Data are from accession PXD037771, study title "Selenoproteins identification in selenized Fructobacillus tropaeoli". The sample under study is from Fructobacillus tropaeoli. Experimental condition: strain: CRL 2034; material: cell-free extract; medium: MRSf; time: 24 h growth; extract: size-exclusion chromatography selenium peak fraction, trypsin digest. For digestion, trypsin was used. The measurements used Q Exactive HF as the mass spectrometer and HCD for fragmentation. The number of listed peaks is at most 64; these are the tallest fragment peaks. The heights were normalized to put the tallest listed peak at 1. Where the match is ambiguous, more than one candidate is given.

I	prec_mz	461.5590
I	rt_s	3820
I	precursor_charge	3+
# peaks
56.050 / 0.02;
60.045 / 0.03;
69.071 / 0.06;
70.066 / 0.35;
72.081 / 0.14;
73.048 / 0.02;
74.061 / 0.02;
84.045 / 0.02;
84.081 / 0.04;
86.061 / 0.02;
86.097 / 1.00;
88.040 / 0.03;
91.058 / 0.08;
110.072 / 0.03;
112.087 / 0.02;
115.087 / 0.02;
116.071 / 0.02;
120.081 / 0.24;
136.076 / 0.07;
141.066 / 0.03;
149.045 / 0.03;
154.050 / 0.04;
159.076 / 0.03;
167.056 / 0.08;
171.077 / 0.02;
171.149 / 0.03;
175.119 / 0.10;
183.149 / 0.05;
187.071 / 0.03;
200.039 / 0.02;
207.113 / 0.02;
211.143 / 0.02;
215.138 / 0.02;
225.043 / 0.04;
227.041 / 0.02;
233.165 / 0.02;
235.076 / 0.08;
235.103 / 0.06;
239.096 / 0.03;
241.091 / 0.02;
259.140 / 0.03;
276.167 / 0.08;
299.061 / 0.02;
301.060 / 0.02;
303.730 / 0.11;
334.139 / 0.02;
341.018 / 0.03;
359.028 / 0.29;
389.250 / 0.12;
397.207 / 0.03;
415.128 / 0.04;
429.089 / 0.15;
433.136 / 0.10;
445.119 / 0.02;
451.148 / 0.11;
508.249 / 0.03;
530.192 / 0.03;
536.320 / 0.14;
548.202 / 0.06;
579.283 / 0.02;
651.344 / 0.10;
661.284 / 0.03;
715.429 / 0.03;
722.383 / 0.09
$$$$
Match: SM[+15.9949]TDPIADFLTR
Confidence: 99%
Monoisotopic mass: 1381.6548 Da; Mass error: +0.3 ppm; Share of listed intensity explained: 63%; Backbone bonds with an ion: 9 of 11; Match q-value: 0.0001; From protein: Small ribosomal subunit protein uS8 (rpsH, A0A3F3HFK0); Stretches of unproven order: S1-M2, T3-D4
Peak identities:
- a1, 60.045
- Imm-P, 70.066
- Imm-T, 74.061
- Imm-L/I, 86.097
- Imm-D, 88.040
- Imm-R-17, 112.087
- Imm-F, 120.081
- int AD-28, 159.076
- b2-64, 171.077
- y1, 175.119
- int PI-28, 183.149
- int AD, 187.071
- int PI, 211.143
- int LT, 215.138
- b2, 235.076
- y2-17, 259.140
- y2, 276.167
- int ADF, 334.139
- y3, 389.250
- int DPIA, 397.207
- b4-18, 433.136
- b4, 451.148
- b5-18, 530.192
- y4, 536.320
- b5, 548.202
- y5, 651.344
- b6, 661.284
- y6, 722.383